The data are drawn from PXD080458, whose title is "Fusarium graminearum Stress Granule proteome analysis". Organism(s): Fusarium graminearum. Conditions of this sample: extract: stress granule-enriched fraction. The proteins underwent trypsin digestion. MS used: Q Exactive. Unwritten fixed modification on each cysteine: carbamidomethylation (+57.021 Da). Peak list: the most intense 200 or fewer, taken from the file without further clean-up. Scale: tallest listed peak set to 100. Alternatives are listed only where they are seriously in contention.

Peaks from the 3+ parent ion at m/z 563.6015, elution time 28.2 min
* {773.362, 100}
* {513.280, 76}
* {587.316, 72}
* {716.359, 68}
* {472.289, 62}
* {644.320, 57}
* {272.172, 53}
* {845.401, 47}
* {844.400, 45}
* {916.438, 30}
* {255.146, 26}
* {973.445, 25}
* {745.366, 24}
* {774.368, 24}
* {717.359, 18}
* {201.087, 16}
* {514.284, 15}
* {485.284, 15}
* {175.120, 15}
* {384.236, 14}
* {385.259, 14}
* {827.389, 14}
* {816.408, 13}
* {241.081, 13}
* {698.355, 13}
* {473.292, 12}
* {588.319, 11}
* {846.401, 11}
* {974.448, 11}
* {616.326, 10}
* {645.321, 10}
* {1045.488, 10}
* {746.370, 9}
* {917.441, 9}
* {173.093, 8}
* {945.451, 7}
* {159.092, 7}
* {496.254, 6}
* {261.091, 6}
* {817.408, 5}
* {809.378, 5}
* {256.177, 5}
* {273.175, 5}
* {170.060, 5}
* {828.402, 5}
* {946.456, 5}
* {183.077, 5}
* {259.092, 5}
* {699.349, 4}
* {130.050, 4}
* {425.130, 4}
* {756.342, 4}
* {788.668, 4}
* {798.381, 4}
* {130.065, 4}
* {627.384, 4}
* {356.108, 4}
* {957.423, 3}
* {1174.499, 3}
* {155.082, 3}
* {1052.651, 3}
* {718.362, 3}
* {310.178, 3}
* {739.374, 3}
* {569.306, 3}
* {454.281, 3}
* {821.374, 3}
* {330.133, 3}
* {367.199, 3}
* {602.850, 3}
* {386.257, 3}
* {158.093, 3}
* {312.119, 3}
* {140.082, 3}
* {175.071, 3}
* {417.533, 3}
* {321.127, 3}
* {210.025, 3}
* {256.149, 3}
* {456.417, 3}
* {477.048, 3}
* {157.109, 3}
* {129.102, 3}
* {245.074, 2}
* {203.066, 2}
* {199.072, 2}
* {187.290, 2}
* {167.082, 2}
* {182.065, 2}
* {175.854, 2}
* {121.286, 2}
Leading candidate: RVQEMEAEEDSLPR [near certain]
Elemental formula: C68H113N21O27S
Precursor mass error: -0.5 ppm
Matched intensity: 90%
Bonds covered: 12 of 13
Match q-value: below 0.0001
Precursor neutral mass: 1687.783 Da
Order not fixed by the main ion series: R1-V2
Identified fragments:
b6 773.362
b4 513.280
y5 587.316
y6 716.359
y4 472.289
b5 644.320
y2 272.172
y7 845.401
b7 844.400
y8 916.438
y2-NH3 255.146
b8 973.445
a6 745.366
b6 isotope 774.368
y6 isotope 717.359
int EA 201.087
b4 isotope 514.284
a4 485.284
y1 175.120
b3 384.236
y3 385.259
y7-H2O 827.389
a7 816.408
int EE-H2O 241.081
y6-H2O 698.355
y4 isotope 473.292
y5 isotope 588.319
y7 isotope 846.401
b8 isotope 974.448
a5 616.326
b5 isotope 645.321
y9 1045.488
a6 isotope 746.370
y8 isotope 917.441
int EA-CO 173.093
a8 945.451
b4-NH3 496.254
int EM 261.091
a7 isotope 817.408
b2 256.177
y2 isotope 273.175
a8 isotope 946.456
int EA-H2O 183.077
int EE 259.092
b6-NH3 756.342
y6 2nd isotope 718.362
y5-H2O 569.306
y4-H2O 454.281
int EAE 330.133
y1-NH3 158.093
int EAE-H2O 312.119
int DS-CO 175.071
y2-NH3 isotope 256.149
y1-H2O 157.109
int DS 203.066